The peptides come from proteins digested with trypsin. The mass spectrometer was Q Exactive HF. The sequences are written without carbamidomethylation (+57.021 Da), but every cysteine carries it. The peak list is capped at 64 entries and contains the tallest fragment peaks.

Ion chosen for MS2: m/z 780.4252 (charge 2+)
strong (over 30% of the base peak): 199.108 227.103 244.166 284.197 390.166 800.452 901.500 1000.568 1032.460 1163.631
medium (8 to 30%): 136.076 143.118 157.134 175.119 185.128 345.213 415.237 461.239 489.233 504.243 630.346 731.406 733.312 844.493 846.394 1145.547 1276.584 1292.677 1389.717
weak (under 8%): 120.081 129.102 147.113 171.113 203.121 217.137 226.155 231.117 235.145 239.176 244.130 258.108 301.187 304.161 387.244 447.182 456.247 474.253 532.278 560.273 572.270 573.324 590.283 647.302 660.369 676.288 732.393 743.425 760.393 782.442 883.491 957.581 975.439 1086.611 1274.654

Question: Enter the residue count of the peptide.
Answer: Its length is 15 residues.

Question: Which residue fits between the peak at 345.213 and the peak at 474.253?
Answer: A difference of 129.040 is observed; it matches glutamate (E), residue mass 129.043.

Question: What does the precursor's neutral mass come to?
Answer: Subtract 1.00728 from the m/z and multiply the result by 2: 1558.836 Da.

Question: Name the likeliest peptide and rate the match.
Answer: GLPEYVTGIGVETPK - 0.90

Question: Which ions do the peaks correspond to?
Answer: 129.10 -> y1-H2O; 136.08 -> imm. Y; 143.12 -> a2; 147.11 -> y1; 171.11 -> b2; 226.16 -> y2-H2O; 244.17 -> y2; 345.21 -> y3; 390.17 -> int PEY; 456.25 -> y4-H2O; 474.25 -> y4; 489.23 -> int PEYV; 532.28 -> a5; 560.27 -> b5; 573.32 -> y5; 590.28 -> int PEYVT; 630.35 -> y6; 647.30 -> int PEYVTG; 732.39 -> a7; 743.43 -> y7; 760.39 -> b7; 782.44 -> y8-H2O; 800.45 -> y8; 883.49 -> y9-H2O; 901.50 -> y9; 1000.57 -> y10; 1163.63 -> y11; 1274.65 -> y12-H2O; 1292.68 -> y12; 1389.72 -> y13
Likely also present: AIVMIGEIGGDAEER, charge 2, m/z 780.39; its peaks: 175.12 -> y1; 185.13 -> b2; 284.20 -> b3; 304.16 -> y2; 415.24 -> b4; 504.24 -> y4; 676.29 -> y6; 733.31 -> y7; 846.39 -> y8; 975.44 -> y9; 1032.46 -> y10; 1145.55 -> y11; 1276.58 -> y12